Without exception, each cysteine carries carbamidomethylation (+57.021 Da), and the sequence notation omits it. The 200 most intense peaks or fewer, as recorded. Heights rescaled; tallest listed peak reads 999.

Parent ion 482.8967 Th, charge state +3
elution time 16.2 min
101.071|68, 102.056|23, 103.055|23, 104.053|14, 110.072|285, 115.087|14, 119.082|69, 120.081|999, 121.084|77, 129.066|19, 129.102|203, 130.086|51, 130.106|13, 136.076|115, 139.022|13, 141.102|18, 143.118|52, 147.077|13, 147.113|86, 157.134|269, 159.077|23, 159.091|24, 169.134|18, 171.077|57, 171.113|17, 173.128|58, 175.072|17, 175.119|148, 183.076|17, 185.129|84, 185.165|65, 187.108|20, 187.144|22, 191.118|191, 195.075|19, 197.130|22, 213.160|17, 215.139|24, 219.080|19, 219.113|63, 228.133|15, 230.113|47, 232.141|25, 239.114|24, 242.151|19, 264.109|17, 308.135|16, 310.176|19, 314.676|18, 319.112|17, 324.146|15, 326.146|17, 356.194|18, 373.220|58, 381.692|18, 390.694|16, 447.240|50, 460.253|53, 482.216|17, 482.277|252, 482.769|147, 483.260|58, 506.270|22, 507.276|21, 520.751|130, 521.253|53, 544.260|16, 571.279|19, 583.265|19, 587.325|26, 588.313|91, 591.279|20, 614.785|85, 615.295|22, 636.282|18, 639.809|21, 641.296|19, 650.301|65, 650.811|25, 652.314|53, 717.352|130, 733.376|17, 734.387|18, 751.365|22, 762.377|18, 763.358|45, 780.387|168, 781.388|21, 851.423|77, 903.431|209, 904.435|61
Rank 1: FASTHWEQSPTR
Conf.: 99%
Not ruled out: -
Monoisotopic mass: 1445.6688 Da
Error: -0.3 ppm
Matched intensity: 51%
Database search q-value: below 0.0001
Source protein: Uncharacterized protein (MXAN_0547, Q1DEV7)
Order taken from the database: P10-T11
Peaks accounted for: y1 175.119; y3 373.220; y4 460.253; y5 588.313; y6 717.352; y7 903.431; y8^2 520.751; y9^2 571.279; y10^2 614.785; y11^2 650.301; b2 219.113; b5 544.260; y3-NH3 356.194; y11-H2O^2 641.296; a2 191.118; internal AS 159.077; internal TH 239.114; internal STH-H2O 308.135; internal HW 324.146; internal STH 326.146; immonium Q 101.071; immonium E 102.056; immonium H 110.072; immonium F 120.081; immonium W 159.091; immonium F M+1 121.084; y8^2 M+1 521.253; y7 M+1 904.435

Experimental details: In terms of species, the sample is from Myxococcus xanthus DK 1622. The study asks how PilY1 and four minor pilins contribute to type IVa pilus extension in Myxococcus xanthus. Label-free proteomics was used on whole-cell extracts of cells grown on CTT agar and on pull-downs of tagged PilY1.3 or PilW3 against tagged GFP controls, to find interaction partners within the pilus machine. Recorded for this sample: strain: DK1622 derivative. Digestion protease: trypsin. Acquisition was done on Q Exactive.